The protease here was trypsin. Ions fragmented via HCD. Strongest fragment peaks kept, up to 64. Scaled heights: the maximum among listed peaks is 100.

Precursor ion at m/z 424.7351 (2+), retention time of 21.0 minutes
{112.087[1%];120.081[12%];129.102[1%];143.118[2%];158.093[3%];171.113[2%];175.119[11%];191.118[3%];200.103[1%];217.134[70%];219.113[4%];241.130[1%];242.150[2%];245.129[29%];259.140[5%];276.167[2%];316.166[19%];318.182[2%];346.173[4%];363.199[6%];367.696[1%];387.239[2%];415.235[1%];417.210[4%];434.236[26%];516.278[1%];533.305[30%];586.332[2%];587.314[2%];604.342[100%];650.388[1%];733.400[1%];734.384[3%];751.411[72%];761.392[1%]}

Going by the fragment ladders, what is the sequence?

The 2+ precursor at m/z 424.7351 corresponds to a neutral mass of 847.456 Da.

The y-ion series, read from the C-terminus, with a start of 19.018 (water plus a proton):
y1 175.119: +156.101 = R
y2 276.167: +101.048 = T
y3 363.199: +87.032 = S
y4 434.236: +71.037 = A
y5 533.305: +99.069 = V
y6 604.342: +71.037 = A
y7 751.411: +147.069 = F
MH+ minus the last y ion: 97.05 = P

b series | from N-terminus | start H+ (1.007):
b2 245.129: +244.122 = a mass that would fit F + P, or L/I + M
b3 316.166: +71.037 = A
b4 415.235: +99.069 = V

Peptide matched to the spectrum: PFAVASTR, computed mass 847.455 Da.

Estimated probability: 0.99
Ions assigned: 175.119 is y1, 276.167 is y2, 363.199 is y3, 434.236 is y4, 533.305 is y5, 604.342 is y6, 751.411 is y7, 245.129 is b2, 316.166 is b3, 415.235 is b4, 158.093 is y1-NH3, 259.140 is y2-NH3, 346.173 is y3-NH3, 417.210 is y4-NH3, 516.278 is y5-NH3, 586.332 is y6-H2O, 587.314 is y6-NH3, 733.400 is y7-H2O, 734.384 is y7-NH3, 367.696 is y7-NH3++, 217.134 is a2, 387.239 is a4, 143.118 is int(AV-CO), 171.113 is int(AV), 191.118 is int(FA-CO), 219.113 is int(FA), 242.150 is int(AVA), 318.182 is int(FAV), 112.087 is immonium R-NH3, 120.081 is immonium F